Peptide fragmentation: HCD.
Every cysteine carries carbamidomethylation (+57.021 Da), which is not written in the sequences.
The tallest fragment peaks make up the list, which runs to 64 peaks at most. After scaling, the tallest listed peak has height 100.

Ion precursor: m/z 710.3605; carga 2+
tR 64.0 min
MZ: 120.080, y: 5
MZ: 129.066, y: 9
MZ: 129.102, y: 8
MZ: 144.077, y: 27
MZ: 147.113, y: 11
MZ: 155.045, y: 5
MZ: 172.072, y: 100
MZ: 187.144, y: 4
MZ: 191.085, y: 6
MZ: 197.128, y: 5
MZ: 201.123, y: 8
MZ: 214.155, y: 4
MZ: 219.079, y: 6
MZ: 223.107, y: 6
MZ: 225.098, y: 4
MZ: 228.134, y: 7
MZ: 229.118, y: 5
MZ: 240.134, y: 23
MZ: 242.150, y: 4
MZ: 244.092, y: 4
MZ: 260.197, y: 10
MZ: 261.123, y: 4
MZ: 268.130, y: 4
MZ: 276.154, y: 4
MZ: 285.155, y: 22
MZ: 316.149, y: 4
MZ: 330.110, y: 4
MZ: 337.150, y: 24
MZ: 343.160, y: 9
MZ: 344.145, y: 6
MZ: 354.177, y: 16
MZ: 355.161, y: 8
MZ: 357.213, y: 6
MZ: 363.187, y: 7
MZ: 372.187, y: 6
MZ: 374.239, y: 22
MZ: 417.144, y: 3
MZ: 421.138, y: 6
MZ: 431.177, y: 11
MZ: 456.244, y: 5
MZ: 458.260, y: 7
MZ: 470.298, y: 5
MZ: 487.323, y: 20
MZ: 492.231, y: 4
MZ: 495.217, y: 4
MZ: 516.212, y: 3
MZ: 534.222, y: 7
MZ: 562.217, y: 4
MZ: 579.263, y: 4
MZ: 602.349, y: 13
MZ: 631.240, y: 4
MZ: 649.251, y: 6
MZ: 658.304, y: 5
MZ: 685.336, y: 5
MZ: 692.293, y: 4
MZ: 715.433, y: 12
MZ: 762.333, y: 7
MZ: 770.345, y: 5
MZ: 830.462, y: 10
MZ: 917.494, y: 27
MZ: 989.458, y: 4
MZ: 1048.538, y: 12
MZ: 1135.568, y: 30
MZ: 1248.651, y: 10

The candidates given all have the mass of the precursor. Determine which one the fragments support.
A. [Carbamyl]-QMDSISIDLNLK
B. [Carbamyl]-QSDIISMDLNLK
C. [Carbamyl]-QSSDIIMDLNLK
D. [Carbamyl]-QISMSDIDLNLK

Option D, [Carbamyl]-QISMSDIDLNLK. Totals of matched b and y ions: 8 for A, 7 for B, 7 for C and 14 for D.

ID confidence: 99%
Fragment ions: y1-H2O (129.102) | a1 (144.077) | y1 (147.113) | b1 (172.072) | int(SM-CO) (191.085) | int(IS) (201.123) | int(SM) (219.079) | int(LN) (228.134) | int(DI) (229.118) | y2 (260.197) | b2-NH3 (268.130) | b2 (285.155) | int(SDI) (316.149) | int(DLN) (343.160) | int(DID) (344.145) | b3-H2O (354.177) | b3-NH3 (355.161) | y3-NH3 (357.213) | b3 (372.187) | y3 (374.239) | int(SMSD) (421.138) | int(SDID) (431.177) | int(IDLN) (456.244) | y4-NH3 (470.298) | y4 (487.323) | y5 (602.349) | y6 (715.433) | y7 (830.462) | y8 (917.494) | y9 (1048.538) | y10 (1135.568) | y11 (1248.651)